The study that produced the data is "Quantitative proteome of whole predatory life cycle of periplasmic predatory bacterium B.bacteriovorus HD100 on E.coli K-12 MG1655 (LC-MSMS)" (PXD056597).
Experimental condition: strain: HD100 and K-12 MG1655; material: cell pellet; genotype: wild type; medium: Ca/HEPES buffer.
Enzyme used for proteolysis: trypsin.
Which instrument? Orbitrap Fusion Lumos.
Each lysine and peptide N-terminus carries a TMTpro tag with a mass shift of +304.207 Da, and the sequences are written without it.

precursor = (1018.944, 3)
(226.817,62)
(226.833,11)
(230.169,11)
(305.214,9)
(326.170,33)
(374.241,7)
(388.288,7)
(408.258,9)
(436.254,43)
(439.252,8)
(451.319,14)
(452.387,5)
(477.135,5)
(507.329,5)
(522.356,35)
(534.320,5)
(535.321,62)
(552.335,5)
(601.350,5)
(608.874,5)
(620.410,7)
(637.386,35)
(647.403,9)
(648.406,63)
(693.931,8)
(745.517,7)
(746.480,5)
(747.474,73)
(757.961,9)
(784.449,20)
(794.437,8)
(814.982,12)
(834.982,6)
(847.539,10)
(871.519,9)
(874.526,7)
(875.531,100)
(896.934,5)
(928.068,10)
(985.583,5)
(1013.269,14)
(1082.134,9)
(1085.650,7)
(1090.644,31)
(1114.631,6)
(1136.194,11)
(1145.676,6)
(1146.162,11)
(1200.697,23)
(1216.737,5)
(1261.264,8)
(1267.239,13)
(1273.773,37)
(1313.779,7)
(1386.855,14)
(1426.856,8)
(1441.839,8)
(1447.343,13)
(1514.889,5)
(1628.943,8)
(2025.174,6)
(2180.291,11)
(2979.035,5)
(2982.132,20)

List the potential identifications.
MVIVQPLDLLNQIGKFDAK
Reliability: 0.99

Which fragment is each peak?
451.32 y1+, 522.36 y2+, 637.39 y3+, 784.45 y4+, 1216.74 y5+, 608.87 y5++, 1273.77 y6+, 1386.86 y7+, 693.93 y7++, 757.96 y8++, 1628.94 y9+, 814.98 y9++, 871.52 y10++, 928.07 y11++, 985.58 y12++, 2180.29 y14+, 1090.64 y14++, 436.25 b1+, 535.32 b2+, 648.41 b3+, 747.47 b4+, 875.53 b5+, 1200.70 b8+, 1313.78 b9+, 1426.86 b10+, 1136.19 b15++, 1267.24 b17++, 1082.13 y14-NH3++, 1145.68 y15-H2O++, 1146.16 y15-NH3++, 408.26 a1+, 507.33 a2+, 620.41 a3+, 847.54 a5+, 1013.27 p-NH3+++, 326.17 internal-PLD, 439.25 internal-PLDL, 552.34 internal-PLDLL, 305.21 tag ion